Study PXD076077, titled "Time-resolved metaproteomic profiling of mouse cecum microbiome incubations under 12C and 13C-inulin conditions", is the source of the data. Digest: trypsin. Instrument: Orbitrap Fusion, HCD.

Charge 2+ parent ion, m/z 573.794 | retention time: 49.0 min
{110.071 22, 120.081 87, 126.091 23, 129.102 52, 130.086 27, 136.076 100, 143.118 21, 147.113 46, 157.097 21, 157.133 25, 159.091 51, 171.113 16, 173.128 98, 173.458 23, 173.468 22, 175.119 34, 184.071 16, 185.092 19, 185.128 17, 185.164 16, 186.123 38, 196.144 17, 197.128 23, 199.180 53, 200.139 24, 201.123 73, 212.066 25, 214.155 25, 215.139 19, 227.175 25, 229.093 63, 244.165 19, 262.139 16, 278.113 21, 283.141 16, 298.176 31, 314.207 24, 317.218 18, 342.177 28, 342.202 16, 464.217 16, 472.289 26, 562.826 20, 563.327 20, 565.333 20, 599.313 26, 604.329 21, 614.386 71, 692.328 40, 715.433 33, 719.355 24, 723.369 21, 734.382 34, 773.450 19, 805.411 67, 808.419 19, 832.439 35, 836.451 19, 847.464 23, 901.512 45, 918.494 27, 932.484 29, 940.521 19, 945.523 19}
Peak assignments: y7 at 805.411 | b2 at 229.093 | y1-18 at 129.102 | y1 at 147.113 | y6 at 692.328 | b3 at 342.177 | y8 at 918.494 | y1-17 at 130.086 | b2-17 at 212.066 | y4 at 464.217 | y2 at 262.139
Candidate peptides:
1) NNIIDIMADK	0.99
Modifications: none; Theoretical neutral mass: 1145.5751 Da; Matched intensity: 20%; Cleavages seen: 6 of 9; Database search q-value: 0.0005; Order taken from the database: D5-I6, M7-A8